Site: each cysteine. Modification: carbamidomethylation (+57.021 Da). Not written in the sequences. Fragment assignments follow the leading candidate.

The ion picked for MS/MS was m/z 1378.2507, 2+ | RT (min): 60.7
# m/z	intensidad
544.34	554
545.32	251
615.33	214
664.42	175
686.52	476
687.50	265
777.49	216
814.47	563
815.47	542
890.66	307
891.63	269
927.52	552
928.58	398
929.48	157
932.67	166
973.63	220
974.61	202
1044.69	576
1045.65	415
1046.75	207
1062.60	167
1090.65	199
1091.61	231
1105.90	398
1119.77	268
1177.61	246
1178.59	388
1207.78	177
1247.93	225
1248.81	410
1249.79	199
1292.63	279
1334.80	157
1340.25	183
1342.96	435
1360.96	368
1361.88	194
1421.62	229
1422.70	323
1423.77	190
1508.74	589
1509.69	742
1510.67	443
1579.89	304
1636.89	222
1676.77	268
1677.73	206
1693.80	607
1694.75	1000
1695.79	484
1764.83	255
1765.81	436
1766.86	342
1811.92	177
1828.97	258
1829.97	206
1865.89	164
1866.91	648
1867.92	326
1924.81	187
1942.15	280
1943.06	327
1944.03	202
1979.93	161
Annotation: y(5) = 544.34; y(5) 13C = 545.32; y(6) = 615.33; b(6) = 664.42; y(7) = 686.52; y(7) 13C = 687.50; b(7) = 777.49; y(8) = 814.47; b(8) = 890.66; y(9) = 927.52; y(9) 13C = 928.58; b(9)-H2O = 973.63; b(10)-H2O = 1044.69; b(10)-H2O 13C = 1045.65; b(10) = 1062.60; y(10) = 1090.65; b(11) = 1119.77; y(11) = 1177.61; b(12) = 1247.93; y(12) = 1292.63; b(13) = 1334.80; y(13) = 1421.62; y(14) = 1508.74; y(15) = 1636.89; y(16)-NH3 = 1676.77; y(16)-NH3 13C = 1677.73; y(16) = 1693.80; y(17) = 1764.83; b(17)-NH3 = 1811.92; b(17) = 1828.97; b(17) 13C = 1829.97; y(18) = 1865.89; b(18) = 1942.15; b(18) 13C = 1943.06
Best hit: VPQLLLLLTAGQSEDSYLQAANALAR
Probability correct: 0.99
Also possible: none
Error: -1.7 ppm
Intensity explained: 50%
Cleavages seen: 16 of 25
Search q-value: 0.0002
Protein: Collagen alpha-3(VI) chain (COL6A3, A0A5F5PTP6)
Organism: Equus caballus

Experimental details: Sample origin: Equus caballus. Digestion enzyme: trypsin. Run on Orbitrap Fusion. Expect fragment mass errors of up to 0.5 m/z.